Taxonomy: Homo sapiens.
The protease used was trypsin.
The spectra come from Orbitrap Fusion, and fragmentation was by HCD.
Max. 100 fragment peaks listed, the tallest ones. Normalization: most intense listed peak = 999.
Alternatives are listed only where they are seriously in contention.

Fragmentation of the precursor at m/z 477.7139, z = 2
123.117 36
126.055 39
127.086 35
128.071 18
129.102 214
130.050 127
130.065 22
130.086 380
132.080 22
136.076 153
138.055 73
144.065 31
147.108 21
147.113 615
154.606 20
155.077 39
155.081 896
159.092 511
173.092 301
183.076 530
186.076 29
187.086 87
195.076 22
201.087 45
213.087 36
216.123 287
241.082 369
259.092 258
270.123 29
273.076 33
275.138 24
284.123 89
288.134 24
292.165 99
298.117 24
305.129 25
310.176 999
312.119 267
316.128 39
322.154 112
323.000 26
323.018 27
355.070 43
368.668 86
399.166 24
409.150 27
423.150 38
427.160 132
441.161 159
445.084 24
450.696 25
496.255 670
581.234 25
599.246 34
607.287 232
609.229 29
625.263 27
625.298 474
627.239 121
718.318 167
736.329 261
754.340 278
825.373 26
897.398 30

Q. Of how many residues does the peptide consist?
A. Number of residues: 7.

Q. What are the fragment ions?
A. 147.113 y1 +K, 310.176 y2 +Y, 496.255 y3 +W, 625.298 y4 +E, 754.340 y5 +E, 825.373 y6 +A, 201.087 b2 +EA, 129.102 y1-H2O, 130.086 y1-NH3, 292.165 y2-H2O, 607.287 y4-H2O, 736.329 y5-H2O, 368.668 y5-H2O++, 183.076 b2-H2O, 312.119 b3-H2O, 441.161 b4-H2O, 627.239 b5-H2O, 173.092 a2, 241.082 internal EE-H2O, 259.092 internal EE, 288.134 internal EW-CO, 298.117 internal EW-H2O, 316.128 internal EW, 136.076 Y immonium, 159.092 W immonium

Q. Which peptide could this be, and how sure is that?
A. EAEEWYK, 99%

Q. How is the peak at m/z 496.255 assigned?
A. The signal at m/z 496.255 corresponds to y3, namely the last 3 residues (WYK), charge 1+.

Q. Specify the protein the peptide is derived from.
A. Docking protein 4 (DOK4, Q8TEW6), residues 99 to 105 (shared; other genes: 3).

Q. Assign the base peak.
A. mz=310.176; ion=y2; description=the last 2 residues (YK), charge 1+